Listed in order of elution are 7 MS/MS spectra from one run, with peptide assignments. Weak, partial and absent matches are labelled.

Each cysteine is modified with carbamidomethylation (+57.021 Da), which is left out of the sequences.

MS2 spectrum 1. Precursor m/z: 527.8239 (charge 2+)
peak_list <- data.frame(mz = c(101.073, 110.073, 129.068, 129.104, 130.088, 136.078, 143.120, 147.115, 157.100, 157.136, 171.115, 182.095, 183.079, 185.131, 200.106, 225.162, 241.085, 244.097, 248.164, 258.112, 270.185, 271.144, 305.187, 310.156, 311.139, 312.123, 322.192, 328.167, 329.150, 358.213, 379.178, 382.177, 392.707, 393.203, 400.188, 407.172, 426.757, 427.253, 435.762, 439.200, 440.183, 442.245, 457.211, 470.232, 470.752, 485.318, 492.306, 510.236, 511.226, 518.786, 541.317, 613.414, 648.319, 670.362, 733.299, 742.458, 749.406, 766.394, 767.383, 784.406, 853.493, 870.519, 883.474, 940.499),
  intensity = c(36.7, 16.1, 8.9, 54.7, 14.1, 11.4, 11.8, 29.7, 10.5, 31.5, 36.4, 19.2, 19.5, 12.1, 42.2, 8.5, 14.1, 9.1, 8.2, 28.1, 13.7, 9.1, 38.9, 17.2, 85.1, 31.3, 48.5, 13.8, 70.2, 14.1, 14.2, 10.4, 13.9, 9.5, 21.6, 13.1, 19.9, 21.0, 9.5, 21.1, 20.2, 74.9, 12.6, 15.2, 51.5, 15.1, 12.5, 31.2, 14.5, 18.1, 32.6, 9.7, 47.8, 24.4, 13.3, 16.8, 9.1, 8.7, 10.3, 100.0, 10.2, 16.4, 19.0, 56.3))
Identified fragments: 101.073 = imm. Q; 129.104 = y1-H2O+; 130.088 = y1-NH3+; 147.115 = y1+; 157.136 = a2+; 185.131 = b2+; 426.757 = y8-H2O++; 427.253 = y8-NH3++; 435.762 = y8++; 485.318 = y5+; 492.306 = y9++; 613.414 = y6+; 742.458 = y7+; 853.493 = y8-NH3+; 870.519 = y8+
Best hit: ALQEKPAGLK - good
Share of listed intensity explained: 20%
Likely co-fragmented peptide: LGVNEVHGTK/2 at m/z 527.30, with 171.115 = b2+; 248.164 = y2+; 270.185 = b3+; 305.187 = y3+; 442.245 = y4+; 541.317 = y5+; 670.362 = y6+; 749.406 = b7+; 784.406 = y7+; 883.474 = y8+; 940.499 = y9+

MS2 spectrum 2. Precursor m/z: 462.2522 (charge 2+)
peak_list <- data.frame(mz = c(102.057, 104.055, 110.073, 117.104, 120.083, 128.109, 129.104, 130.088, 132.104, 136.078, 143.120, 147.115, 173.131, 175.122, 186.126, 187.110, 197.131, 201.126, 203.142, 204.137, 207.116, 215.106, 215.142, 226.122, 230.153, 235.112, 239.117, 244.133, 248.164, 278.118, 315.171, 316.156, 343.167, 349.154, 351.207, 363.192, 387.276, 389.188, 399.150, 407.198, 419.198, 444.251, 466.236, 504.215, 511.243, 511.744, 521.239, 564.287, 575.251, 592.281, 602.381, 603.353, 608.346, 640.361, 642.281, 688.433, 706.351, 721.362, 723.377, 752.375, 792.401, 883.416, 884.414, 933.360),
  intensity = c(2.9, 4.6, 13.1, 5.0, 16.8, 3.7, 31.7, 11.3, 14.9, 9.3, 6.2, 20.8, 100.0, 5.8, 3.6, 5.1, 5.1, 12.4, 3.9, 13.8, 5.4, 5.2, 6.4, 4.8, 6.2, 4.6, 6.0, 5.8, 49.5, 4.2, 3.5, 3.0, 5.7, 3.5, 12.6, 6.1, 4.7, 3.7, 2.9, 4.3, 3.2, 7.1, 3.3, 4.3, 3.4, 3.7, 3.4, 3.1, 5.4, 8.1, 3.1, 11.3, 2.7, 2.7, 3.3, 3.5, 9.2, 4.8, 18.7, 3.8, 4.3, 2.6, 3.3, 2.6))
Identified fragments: 132.104 = y1+; 136.078 = imm. Y; 173.131 = a2+; 201.126 = b2+; 203.142 = y2+; 316.156 = b3+; 349.154 = internal YNA; 407.198 = internal DKY; 444.251 = b4+; 521.239 = internal DKYN; 608.346 = y5+; 706.351 = y6-NH3+; 721.362 = b6+; 723.377 = y6+; 792.401 = b7+
Best hit: SIDKYNAL - firm
Share of listed intensity explained: 36%

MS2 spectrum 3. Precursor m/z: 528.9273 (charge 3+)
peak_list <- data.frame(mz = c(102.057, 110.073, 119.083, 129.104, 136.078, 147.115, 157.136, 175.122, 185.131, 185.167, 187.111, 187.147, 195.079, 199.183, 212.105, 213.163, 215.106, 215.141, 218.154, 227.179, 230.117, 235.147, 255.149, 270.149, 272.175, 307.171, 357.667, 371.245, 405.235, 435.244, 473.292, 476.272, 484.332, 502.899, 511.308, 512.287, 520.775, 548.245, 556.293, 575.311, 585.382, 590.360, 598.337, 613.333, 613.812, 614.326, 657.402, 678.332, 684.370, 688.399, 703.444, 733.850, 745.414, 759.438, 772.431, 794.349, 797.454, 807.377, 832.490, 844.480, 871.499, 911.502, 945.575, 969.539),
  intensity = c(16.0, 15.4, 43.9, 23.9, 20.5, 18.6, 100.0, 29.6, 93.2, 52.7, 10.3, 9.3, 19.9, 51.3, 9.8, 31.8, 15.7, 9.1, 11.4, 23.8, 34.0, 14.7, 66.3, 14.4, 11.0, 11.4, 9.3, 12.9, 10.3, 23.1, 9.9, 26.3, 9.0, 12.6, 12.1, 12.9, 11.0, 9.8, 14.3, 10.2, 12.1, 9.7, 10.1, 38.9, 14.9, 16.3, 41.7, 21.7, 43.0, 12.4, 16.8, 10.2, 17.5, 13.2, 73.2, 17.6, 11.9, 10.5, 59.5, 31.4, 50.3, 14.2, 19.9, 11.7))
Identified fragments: 102.057 = imm. E; 110.073 = imm. H; 175.122 = y1+; 212.105 = b2-H2O+; 230.117 = b2+; 307.171 = y5++; 405.235 = y3+; 476.272 = y4+; 520.775 = y9++; 556.293 = y10++; 613.333 = y5+; 613.812 = y11++; 678.332 = y12++; 684.370 = y6+; 733.850 = y13-NH3++; 797.454 = y7+; 911.502 = y8+
Best hit: TQEDAENLAHAMVR - firm
Share of listed intensity explained: 22%
Likely co-fragmented peptide: ILEISDLKK/2 at m/z 529.84, with 147.115 = y1+; 227.179 = b2+; 590.360 = y5+; 703.444 = y6+; 832.490 = y7+; 945.575 = y8+

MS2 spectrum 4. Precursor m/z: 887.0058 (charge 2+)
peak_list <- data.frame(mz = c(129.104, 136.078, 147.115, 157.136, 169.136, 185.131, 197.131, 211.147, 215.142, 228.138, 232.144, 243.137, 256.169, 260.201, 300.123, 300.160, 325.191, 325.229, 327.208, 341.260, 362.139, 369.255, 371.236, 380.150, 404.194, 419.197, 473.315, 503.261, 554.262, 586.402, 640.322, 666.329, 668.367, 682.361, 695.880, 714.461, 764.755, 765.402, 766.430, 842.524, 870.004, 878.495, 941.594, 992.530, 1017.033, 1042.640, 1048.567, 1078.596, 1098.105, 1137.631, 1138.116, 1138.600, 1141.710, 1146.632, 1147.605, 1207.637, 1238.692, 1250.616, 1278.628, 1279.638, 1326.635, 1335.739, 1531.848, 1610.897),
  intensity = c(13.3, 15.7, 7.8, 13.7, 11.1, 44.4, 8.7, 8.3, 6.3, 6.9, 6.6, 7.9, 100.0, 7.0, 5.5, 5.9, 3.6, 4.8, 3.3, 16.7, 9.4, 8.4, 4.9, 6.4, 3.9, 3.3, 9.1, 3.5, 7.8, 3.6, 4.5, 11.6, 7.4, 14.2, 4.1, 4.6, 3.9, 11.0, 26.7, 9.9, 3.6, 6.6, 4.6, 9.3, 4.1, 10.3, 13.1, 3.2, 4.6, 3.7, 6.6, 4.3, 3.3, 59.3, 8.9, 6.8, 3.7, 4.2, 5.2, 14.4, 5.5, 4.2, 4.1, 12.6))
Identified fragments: 129.104 = y1-H2O+; 147.115 = y1+; 260.201 = y2+; 371.236 = y3-NH3+; 668.367 = y11++; 766.430 = y13++; 878.495 = y7+; 1078.596 = y9+; 1207.637 = y10+; 1238.692 = b12-H2O+; 1335.739 = y11+; 1531.848 = y13+
Best hit: AGIPVKEEAFTLEQLK - good
Share of listed intensity explained: 14%

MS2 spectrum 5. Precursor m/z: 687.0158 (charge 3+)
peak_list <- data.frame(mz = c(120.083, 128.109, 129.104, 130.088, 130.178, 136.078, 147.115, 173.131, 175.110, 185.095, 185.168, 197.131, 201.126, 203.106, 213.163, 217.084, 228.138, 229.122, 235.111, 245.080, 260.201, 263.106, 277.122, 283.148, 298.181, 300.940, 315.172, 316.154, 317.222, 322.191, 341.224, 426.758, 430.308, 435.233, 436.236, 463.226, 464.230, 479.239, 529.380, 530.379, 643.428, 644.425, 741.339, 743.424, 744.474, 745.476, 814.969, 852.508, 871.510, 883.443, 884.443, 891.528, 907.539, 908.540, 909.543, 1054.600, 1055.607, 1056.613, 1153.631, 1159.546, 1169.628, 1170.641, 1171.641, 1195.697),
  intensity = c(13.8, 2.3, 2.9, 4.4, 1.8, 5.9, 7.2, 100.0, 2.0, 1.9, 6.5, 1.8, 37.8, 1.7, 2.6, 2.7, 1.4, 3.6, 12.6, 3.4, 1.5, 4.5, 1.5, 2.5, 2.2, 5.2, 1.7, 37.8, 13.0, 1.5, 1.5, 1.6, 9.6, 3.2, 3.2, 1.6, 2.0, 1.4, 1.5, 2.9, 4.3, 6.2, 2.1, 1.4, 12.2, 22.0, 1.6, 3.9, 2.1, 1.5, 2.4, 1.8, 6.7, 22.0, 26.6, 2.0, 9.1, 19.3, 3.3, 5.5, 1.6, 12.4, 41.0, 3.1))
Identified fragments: 120.083 = imm. F; 129.104 = y1-H2O+; 130.088 = y1-NH3+; 147.115 = y1+; 217.084 = a2+; 245.080 = b2+; 426.758 = y8++; 852.508 = y8+; 1195.697 = y11+
Best hit: DEFEDDIPVFPISAISHK - tentative

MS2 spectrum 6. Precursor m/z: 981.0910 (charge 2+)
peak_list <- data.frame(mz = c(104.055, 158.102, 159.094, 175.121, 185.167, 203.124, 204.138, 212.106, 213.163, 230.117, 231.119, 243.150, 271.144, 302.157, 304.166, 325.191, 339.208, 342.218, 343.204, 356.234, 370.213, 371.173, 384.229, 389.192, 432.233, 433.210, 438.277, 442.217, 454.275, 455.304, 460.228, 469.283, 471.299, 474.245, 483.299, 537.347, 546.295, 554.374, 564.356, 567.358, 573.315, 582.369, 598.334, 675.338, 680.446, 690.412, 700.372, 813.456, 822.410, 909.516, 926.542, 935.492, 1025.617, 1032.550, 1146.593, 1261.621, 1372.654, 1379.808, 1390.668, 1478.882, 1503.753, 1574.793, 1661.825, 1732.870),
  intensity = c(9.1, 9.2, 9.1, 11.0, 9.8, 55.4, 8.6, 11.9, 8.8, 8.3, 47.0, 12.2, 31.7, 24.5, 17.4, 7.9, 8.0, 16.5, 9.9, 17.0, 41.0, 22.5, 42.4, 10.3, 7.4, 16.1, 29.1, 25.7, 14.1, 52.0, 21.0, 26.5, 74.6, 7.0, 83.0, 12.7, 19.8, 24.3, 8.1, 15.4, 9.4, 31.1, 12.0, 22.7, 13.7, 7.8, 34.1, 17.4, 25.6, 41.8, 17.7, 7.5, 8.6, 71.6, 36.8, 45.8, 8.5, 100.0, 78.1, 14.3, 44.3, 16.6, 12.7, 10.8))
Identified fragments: 185.167 = a2+; 204.138 = y2+; 213.163 = b2+; 271.144 = internal GGGV; 325.191 = internal PGIG; 356.234 = y4-H2O+; 384.229 = b5+; 454.275 = y5-NH3+; 455.304 = a6+; 471.299 = y5+; 483.299 = b6+; 554.374 = a7+; 564.356 = b7-H2O+; 567.358 = internal PGSLVL; 582.369 = b7+; 690.412 = y15++; 700.372 = y8+; 813.456 = y9+; 909.516 = y10-NH3+; 926.542 = y10+; 1025.617 = y11+; 1379.808 = y15+; 1478.882 = y16+
Best hit: VLGGGVVPGSLVLIGGDPGIGK - good
Share of listed intensity explained: 43%

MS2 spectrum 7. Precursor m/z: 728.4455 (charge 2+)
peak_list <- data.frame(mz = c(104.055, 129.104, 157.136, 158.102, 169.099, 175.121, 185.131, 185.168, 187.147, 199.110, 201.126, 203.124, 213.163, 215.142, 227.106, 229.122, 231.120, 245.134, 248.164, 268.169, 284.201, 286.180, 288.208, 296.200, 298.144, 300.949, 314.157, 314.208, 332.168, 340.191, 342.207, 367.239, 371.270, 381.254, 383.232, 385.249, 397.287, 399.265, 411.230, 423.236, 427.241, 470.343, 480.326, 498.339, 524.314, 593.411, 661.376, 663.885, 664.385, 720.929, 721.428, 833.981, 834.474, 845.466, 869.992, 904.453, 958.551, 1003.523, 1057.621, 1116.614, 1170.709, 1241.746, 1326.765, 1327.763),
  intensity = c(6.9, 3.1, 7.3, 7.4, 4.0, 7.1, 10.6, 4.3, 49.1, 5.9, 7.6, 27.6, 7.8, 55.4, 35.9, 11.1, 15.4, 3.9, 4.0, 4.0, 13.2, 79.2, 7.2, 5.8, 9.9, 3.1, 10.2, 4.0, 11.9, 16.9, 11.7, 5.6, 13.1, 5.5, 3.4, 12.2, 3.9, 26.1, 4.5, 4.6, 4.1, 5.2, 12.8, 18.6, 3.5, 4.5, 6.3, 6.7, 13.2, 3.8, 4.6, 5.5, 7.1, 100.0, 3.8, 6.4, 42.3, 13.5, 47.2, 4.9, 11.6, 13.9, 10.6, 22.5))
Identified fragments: 104.055 = imm. M; 157.136 = internal LA-CO; 175.121 = y1+; 185.131 = internal LA; 185.168 = internal IV-CO; 187.147 = a2+; 201.126 = internal SL; 213.163 = internal IV; 215.142 = b2+; 245.134 = internal LM; 268.169 = b3-H2O+; 284.201 = internal AIV; 286.180 = b3+; 288.208 = y2+; 314.157 = internal SLM-H2O; 332.168 = internal SLM; 371.270 = a4+; 381.254 = b4-H2O+; 397.287 = internal LAIV; 399.265 = b4+; 423.236 = y7++; 470.343 = a5+; 480.326 = b5-H2O+; 498.339 = b5+; 593.411 = b6-H2O+; 661.376 = y5+; 845.466 = y7+; 958.551 = y8+; 1057.621 = y9+; 1170.709 = y10+; 1241.746 = y11+
Best hit: TLAIVLPSLMEIR - firm
Share of listed intensity explained: 67%

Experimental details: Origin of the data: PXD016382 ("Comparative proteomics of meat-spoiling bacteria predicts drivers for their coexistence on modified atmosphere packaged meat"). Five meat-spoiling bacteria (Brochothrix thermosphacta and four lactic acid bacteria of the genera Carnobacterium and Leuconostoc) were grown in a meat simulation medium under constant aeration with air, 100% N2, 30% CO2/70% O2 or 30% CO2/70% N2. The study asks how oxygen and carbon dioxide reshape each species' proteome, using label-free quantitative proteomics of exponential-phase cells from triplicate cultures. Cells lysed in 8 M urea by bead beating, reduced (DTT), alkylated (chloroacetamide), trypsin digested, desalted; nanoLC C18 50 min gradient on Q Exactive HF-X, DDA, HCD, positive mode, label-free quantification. Recorded for this sample: material: bacterial cells; medium: meat simulation medium; time: exponential growth phase. Proteolysis: trypsin. Peptides were fragmented with HCD and the spectra were recorded on Q Exactive HF-X.